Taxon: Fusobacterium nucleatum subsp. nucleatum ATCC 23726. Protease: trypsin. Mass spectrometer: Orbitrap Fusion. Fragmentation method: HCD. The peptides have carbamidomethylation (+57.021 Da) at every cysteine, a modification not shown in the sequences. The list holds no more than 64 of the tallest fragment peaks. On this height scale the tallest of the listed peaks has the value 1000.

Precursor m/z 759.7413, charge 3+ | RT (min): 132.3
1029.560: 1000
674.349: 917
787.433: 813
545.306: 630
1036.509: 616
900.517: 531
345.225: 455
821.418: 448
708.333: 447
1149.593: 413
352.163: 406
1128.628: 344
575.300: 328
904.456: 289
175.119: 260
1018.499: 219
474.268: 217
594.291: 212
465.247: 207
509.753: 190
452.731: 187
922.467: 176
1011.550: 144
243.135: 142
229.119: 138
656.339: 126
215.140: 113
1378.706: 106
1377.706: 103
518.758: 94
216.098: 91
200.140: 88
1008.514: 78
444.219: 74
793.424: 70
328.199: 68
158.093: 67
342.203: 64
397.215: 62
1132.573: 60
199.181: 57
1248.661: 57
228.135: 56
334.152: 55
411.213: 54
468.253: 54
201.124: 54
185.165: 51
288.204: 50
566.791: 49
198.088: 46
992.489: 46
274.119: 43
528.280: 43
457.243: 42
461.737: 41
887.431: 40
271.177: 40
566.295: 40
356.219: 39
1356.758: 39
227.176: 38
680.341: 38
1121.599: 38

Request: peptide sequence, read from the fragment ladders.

The precursor m/z of 759.7413 at charge 3+ translates to a neutral mass of 2276.202 Da.

y series, read from the C-terminus, starting from water plus a proton (19.018):
y1 175.119: +156.101 = R
y2 288.204: +113.085 = L/I
y3 345.225: +57.021 = G
y4 474.268: +129.043 = E
y5 545.306: +71.038 = A
y6 674.349: +129.043 = E
y7 787.433: +113.084 = L/I
y8 900.517: +113.084 = L/I
y9 1029.560: +129.043 = E
y10 1128.628: +99.068 = V
Difference between MH+ and the last y ion: 1148.58 = an unread stretch

b-ion series, N-terminus onward, starting at 1.007 (a proton):
b 352.163: +351.156 = an unread stretch
b 465.247: +113.084 = L/I
b 594.291: +129.044 = E
b 708.333: +114.042 = N
b 821.418: +113.085 = L/I
b 922.467: +101.049 = T
b 1036.509: +114.042 = N
b 1149.593: +113.084 = L/I
b 1248.661: +99.068 = V
b 1377.706: +129.045 = E

Partial sequence: (351.156 Da)LENLTNLVELLEAEGLR. I and L are not distinguished.

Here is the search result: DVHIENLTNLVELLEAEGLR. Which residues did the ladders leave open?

The gap of 351.156 is DVH, calculated 351.154.
Peptide mass: 2276.201 Da (calculated).

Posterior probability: 99%
Annotation:
| m/z | ion |
|---|---|
| 175.119 | y1 |
| 288.204 | y2 |
| 345.225 | y3 |
| 474.268 | y4 |
| 545.306 | y5 |
| 674.349 | y6 |
| 787.433 | y7 |
| 900.517 | y8 |
| 1029.560 | y9 |
| 1128.628 | y10 |
| 352.163 | b3 |
| 465.247 | b4 |
| 594.291 | b5 |
| 708.333 | b6 |
| 821.418 | b7 |
| 411.213 | b7^2 |
| 922.467 | b8 |
| 461.737 | b8^2 |
| 1036.509 | b9 |
| 518.758 | b9^2 |
| 1149.593 | b10 |
| 575.300 | b10^2 |
| 1248.661 | b11 |
| 1377.706 | b12 |
| 158.093 | y1-17 |
| 271.177 | y2-17 |
| 328.199 | y3-17 |
| 457.243 | y4-17 |
| 528.280 | y5-17 |
| 656.339 | y6-18 |
| 1011.550 | y9-18 |
| 334.152 | b3-18 |
| 904.456 | b8-18 |
| 452.731 | b8-18^2 |
| 1018.499 | b9-18 |
| 509.753 | b9-18^2 |
| 1132.573 | b10-17 |
| 566.295 | b10-18^2 |
| 566.791 | b10-17^2 |
| 680.341 | a6 |
| 793.424 | a7 |
| 1008.514 | a9 |
| 1121.599 | a10 |
| 198.088 | int. TN-18 |
| 199.181 | int. LL-28 |
| 200.140 | int. NL-28 |
| 201.124 | int. VE-28 |
| 215.140 | int. LT |
| 216.098 | int. TN |
| 227.176 | int. LL |
| 228.135 | int. NL |
| 229.119 | int. VE |
| 243.135 | int. IE |
| 342.203 | int. LVE |
| 356.219 | int. ELL |
| 1378.706 | b12 13C |